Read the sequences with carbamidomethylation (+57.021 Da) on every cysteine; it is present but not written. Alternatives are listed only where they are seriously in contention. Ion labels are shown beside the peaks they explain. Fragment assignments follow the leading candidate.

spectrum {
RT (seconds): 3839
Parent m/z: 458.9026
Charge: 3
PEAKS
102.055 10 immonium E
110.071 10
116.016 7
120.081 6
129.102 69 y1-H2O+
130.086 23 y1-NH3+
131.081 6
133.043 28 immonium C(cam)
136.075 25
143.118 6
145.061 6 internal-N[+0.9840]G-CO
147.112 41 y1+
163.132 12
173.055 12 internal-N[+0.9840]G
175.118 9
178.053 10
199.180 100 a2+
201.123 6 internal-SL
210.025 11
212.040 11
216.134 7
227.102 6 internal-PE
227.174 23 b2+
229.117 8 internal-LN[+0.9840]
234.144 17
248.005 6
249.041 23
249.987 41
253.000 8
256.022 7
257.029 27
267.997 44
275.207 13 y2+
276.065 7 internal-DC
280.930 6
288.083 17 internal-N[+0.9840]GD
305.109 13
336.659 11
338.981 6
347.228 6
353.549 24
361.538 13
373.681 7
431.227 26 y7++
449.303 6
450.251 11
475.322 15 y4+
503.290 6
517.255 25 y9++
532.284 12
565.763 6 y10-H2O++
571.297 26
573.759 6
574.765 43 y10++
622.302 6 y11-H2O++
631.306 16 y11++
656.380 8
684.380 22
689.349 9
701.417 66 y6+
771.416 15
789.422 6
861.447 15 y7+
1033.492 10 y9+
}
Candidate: LLN[+0.9840]GDCPESLKK (secure, 99%)
Chemical formula: C58H99N15O21S
Calculated monoisotopic mass: 1373.6861 Da
Cleavages seen: 8 of 11
Protein: Clustered mitochondria protein homolog (CLUH, O75153)
Location: 2-13
Organism: Homo sapiens
Observed mass: 1373.686 Da
Residues whose order the peaks leave open: G4-D5, P7-E8, S9-L10

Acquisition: Species in the dataset: Homo sapiens and Mus musculus. Digestion enzyme: trypsin. Instrument used: Q Exactive.